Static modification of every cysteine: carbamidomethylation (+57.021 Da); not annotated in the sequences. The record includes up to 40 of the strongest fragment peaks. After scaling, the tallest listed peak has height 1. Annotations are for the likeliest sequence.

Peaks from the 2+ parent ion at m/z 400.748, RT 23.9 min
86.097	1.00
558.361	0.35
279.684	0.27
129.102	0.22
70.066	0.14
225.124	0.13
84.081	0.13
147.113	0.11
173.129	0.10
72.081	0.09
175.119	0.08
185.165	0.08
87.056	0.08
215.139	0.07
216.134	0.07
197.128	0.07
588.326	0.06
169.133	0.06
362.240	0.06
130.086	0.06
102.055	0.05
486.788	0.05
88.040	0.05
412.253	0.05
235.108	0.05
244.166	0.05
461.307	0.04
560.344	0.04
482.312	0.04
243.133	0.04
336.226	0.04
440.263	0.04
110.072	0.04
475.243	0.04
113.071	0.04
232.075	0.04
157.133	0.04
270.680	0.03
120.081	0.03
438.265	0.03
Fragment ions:
- 147.113: y1 +K
- 362.240: y3 +SK
- 461.307: y4 +V
- 558.361: y5 +P
- 279.684: y5++
- 336.226: y6++ +L
- 243.133: b2 +[Acetyl]-SL
- 129.102: y1-H2O
- 130.086: y1-NH3
- 270.680: y5-H2O++
- 225.124: b2-H2O
- 102.055: a1
- 215.139: a2
- 169.133: internal-PV-CO
- 197.128: internal-PV
- 216.134: internal-SK
- 412.253: internal-PVSK
- 70.066: immonium P
- 72.081: immonium V
- 84.081: immonium K-NH3
- 86.097: immonium L/I
Hits:
#1 [Acetyl]-SLPVSKK, probability 0.99
Modifications: acetylation on the N-terminus
Calculated mass: 799.4804 Da
Matched intensity: 76%
Bond coverage: 5 of 6

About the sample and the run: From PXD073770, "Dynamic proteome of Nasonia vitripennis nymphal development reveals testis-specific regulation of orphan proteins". The specimen is from Nasonia vitripennis. The proteins were cleaved with trypsin. The mass spectrometer used for acquisition was Q Exactive HF.